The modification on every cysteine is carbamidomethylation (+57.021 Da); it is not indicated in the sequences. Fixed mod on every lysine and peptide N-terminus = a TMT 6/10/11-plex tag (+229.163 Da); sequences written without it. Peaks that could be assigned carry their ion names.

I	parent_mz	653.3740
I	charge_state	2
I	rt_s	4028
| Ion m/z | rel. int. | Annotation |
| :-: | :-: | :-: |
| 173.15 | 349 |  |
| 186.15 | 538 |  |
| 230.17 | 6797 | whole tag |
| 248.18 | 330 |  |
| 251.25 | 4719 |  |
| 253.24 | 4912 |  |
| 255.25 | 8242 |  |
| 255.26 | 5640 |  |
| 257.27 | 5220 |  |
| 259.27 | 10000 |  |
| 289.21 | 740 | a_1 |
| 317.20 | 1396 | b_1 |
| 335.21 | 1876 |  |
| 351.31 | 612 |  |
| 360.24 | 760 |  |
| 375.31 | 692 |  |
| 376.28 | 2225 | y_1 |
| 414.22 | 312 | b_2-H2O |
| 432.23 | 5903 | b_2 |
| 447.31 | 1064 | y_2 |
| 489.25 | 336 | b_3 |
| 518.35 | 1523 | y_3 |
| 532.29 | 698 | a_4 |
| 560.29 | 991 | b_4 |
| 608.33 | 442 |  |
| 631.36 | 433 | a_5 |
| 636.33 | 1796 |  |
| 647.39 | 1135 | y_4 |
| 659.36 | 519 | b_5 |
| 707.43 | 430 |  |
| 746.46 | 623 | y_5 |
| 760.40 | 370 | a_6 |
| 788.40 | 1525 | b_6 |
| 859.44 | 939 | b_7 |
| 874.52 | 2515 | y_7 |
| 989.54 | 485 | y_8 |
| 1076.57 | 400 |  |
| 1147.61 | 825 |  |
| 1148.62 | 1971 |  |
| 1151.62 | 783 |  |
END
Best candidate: SN[Deamidated]GAVEAAK
Estimated probability: 99%
Modifications: deamidation on N2 | Formula: C50[13C]8H98N12[15N]2O19 | Theoretical neutral mass: 1304.7342 Da | Error: -0.6 ppm | Matched intensity: 38% | Cleavages seen: 8 of 8 | Organism: Mytilus galloprovincialis | Neutral mass: 1304.733 Da | Order taken from the database: none

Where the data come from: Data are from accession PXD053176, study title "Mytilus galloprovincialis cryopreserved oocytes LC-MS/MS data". Species: Mytilus galloprovincialis. Sample details: material: oocytes; multiplexed conditions: seawater control, DMSO 1.5 M, ethylene glycol 1.5 M, each cryoprotectant with flash freezing or monitored slow freezing; fraction: 2. Proteins were subjected to digestion with trypsin. The instrument in this experiment was LTQ Orbitrap Elite.